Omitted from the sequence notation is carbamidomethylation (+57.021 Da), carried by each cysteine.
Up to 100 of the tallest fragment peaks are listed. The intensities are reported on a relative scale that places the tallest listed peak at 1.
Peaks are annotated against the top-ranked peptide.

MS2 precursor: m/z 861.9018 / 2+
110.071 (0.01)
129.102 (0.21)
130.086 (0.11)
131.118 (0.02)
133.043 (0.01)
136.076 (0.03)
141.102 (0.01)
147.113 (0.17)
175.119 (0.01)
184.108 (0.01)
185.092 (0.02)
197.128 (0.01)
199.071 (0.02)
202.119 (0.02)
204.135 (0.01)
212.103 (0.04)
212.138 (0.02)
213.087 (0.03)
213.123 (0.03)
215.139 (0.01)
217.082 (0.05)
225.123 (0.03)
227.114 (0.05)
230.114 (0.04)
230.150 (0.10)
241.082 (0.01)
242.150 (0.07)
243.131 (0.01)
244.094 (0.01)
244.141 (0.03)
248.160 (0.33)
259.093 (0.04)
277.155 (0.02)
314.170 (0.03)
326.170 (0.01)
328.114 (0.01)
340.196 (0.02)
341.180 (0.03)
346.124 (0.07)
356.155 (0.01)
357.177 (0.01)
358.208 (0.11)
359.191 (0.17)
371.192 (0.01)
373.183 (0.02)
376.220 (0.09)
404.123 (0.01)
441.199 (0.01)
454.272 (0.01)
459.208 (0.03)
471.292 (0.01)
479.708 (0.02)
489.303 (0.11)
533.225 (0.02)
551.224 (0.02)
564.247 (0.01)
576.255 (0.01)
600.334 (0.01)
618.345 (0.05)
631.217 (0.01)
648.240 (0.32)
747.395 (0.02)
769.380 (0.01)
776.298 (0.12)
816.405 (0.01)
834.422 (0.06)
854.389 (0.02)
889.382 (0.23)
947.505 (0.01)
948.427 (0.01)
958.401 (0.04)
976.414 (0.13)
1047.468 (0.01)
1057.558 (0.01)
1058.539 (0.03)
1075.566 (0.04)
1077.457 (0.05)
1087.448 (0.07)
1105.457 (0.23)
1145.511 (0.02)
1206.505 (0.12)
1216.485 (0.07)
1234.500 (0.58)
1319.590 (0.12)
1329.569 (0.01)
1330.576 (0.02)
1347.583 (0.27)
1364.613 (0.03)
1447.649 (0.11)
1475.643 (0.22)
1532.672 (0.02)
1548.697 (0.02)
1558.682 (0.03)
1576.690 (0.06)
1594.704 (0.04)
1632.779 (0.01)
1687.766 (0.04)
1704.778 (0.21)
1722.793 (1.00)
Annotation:
mz,ion
147.113,y1 +K
248.160,y2 +T
376.220,y3 +Q
489.303,y4 +L
618.345,y5 +E
747.395,y6 +E
834.422,y7 +S
947.505,y8 +L
1075.566,y9 +Q
244.141,b2 +SR
373.183,b3 +E
648.240,b5 +CD
776.298,b6 +Q
889.382,b7 +L
976.414,b8 +S
1105.457,b9 +E
1234.500,b10 +E
1347.583,b11 +L
1475.643,b12 +Q
1576.690,b13 +T
129.102,y1-18
130.086,y1-17
230.150,y2-18
358.208,y3-18
359.191,y3-17
471.292,y4-18
600.334,y5-18
816.405,y7-18
1057.558,y9-18
1058.539,y9-17
227.114,b2-17
356.155,b3-17
631.217,b5-17
958.401,b8-18
479.708,b8-18^2
1087.448,b9-18
1216.485,b10-18
1329.569,b11-18
1558.682,b13-18
1077.457,a9
1206.505,a10
1319.590,a11
1447.649,a12
1548.697,a13
1722.793,precursor
199.071,internal-SE-18
202.119,internal-QT-28
212.103,internal-QT-18
217.082,internal-SE
230.114,internal-QT
241.082,internal-EE-18
242.150,internal-QL
244.094,internal-DQ
259.093,internal-EE
328.114,internal-SEE-18
346.124,internal-SEE
357.177,internal-DQL
371.192,internal-ELQ
404.123,internal-CDQ
459.208,internal-LSEE
133.043,C(cam) immonium
Rank 1: SRECDQLSEELQTK (0.99)
Modifications: only the fixed ones
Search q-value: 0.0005

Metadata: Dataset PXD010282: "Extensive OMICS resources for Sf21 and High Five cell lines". Organisms in this study: Spodoptera frugiperda and Trichoplusia ni. The sample: strain: Sf21; material: cells; extract: tryptic peptides, high pH reversed-phase prefractionated; method: MaxQuant Andromeda peak list, HCD FTMS. Proteolysis: trypsin. The software merged each recognised isotope cluster into one peak at charge 1.